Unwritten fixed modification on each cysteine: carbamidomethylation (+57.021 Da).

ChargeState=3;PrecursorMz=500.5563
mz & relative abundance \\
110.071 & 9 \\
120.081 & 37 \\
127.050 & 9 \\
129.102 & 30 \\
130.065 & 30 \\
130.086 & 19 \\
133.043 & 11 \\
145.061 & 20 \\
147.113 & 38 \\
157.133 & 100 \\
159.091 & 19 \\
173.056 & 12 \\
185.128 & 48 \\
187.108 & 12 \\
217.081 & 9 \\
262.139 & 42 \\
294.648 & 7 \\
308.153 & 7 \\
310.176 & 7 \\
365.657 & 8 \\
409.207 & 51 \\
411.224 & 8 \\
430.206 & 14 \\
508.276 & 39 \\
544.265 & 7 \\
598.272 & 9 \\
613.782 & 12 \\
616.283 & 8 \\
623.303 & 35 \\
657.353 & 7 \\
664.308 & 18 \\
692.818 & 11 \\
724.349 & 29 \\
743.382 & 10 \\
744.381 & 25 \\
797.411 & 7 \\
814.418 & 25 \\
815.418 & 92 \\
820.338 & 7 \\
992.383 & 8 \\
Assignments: 120.081 Imm-F | 129.102 y1-H2O | 130.086 y1-NH3 | 133.043 Imm-C(cam) | 145.061 a2 | 147.113 y1 | 159.091 Imm-W | 173.056 b2 | 217.081 int. TD | 262.139 y2 | 409.207 y3 | 430.206 b4 | 508.276 y4 | 598.272 b5-H2O | 613.782 y9^2 | 616.283 b5 | 623.303 y5 | 664.308 y10^2 | 692.818 y11^2 | 724.349 y6 | 992.383 b8
Potential peptides:
1) DGTRWCTDVFDK | 0.99
PTMs: only the fixed ones
Calculated mass: 1498.6511 Da
Precursor error: -2.7 ppm
Share of listed intensity explained: 52%
Protein match: Heat shock 70 kDa protein 12A (HSPA12A, O43301)
Position in protein: 559-570
Observed mass: 1498.647 Da
Order taken from the database: none

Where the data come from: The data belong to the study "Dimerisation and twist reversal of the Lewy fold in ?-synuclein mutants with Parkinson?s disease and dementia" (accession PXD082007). Sample organism: Homo sapiens. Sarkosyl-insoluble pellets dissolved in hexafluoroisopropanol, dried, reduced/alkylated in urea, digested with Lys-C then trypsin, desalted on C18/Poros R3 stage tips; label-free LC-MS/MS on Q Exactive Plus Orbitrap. The sample: material: brain; extract: sarkosyl-insoluble fraction; method: label-free LC-MS/MS, Q Exactive Plus. The peptides result from digestion with trypsin. Fragmentation technique: HCD.